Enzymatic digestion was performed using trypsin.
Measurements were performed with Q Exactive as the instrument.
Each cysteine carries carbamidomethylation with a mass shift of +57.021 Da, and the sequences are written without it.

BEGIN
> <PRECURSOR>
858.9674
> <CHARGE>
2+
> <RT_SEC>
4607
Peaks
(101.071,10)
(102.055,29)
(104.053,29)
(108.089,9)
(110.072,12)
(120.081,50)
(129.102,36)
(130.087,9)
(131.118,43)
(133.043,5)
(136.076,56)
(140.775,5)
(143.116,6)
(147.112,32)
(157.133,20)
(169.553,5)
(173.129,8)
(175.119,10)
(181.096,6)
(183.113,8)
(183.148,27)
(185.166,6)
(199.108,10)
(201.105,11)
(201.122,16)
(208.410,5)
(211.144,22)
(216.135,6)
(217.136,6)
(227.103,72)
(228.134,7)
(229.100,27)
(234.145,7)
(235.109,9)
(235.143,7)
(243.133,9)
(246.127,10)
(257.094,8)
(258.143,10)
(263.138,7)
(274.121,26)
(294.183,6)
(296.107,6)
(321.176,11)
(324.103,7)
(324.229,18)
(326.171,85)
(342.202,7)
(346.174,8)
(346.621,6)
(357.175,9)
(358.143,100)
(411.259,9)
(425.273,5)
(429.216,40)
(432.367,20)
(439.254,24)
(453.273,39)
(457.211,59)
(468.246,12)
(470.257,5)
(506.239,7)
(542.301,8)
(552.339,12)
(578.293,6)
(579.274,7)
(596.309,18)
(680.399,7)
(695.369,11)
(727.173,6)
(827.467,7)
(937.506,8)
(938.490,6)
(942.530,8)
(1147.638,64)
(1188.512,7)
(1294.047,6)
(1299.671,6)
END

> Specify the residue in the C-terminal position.
It is lysine (K).

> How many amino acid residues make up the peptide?
Number of residues: 15.

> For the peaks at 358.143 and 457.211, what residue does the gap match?
The separation is 99.068, consistent with valine (V) at residue mass 99.068.

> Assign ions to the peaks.
ion	m/z
y1+	147.112
y2+	234.145
y3+	321.176
y4+	468.246
y5+	596.309
y6+	695.369
y8+	937.506
y10+	1147.638
y12++	680.399
b2+	229.100
b3+	358.143
b4+	457.211
y1-H2O+	129.102
y1-NH3+	130.087
y2-H2O+	216.135
y5-H2O+	578.293
y5-NH3+	579.274
a2+	201.105
a4+	429.216
int(IPI)	324.229
int(PEV)	326.171
int(EVI)	342.202
int(EVQ)	357.175
int(PEVI)	439.254
int(PILE)	453.273
int(PILEV)	552.339
immonium Q	101.071
immonium E	102.055
immonium M	104.053
immonium F	120.081

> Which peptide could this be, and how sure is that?
MPEVIPILEVQFSSK (near certain)

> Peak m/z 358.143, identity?
The signal at m/z 358.143 corresponds to b3+, namely the first 3 residues (MPE), charge 1+.

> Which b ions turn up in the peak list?
b2, b3 and b4.

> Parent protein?
Synaptosomal-associated protein 47 (Snap47, Q8R570), residues 286 to 300.

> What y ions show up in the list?
y1, y2, y3, y4, y5, y6, y8, y10 and y12.